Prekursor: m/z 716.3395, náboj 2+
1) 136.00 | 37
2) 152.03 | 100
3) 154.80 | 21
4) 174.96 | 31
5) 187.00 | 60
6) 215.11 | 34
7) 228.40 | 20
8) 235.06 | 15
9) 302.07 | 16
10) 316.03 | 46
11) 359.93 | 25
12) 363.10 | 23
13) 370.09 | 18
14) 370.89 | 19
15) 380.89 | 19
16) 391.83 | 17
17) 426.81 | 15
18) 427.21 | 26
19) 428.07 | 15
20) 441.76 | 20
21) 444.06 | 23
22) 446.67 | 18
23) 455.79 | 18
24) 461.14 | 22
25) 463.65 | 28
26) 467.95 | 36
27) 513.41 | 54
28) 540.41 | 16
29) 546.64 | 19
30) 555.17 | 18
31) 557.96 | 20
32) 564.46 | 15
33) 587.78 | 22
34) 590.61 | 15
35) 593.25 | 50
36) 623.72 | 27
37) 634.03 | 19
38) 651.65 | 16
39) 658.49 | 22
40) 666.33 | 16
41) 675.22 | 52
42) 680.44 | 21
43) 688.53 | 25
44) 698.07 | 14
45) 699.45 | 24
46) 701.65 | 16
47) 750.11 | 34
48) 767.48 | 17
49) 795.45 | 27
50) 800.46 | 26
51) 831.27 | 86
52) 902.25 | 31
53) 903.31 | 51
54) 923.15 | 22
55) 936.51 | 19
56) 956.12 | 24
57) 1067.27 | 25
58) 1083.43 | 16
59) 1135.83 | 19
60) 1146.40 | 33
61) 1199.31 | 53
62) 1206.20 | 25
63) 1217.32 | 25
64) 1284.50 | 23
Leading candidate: DVADEAGVETAQAR
ID confidence: 99%
Alternative assignments: none
Precursor mass error: +0.5 ppm | Protein match: DUF883 domain-containing protein (H16_A1994, Q0KA77) | Observed mass: 1430.664 Da
Peak annotations: 831.27 y8; 187.00 a2; 675.22 y6; 215.11 b2; 1146.40 y11; 174.96 y1; 902.25 y9; 1217.32 y12

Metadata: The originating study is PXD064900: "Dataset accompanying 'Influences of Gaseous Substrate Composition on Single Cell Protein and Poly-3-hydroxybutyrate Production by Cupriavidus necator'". This sample is of Cupriavidus necator H16 origin. Sample conditions: strain: H16 (ATCC 17699); material: cell pellet; medium: defined minimal medium DSM 55 modified. Digestion of the proteins employed trypsin. Measured on Orbitrap Fusion Lumos. MS2 resolution: low (0.5 m/z tolerance).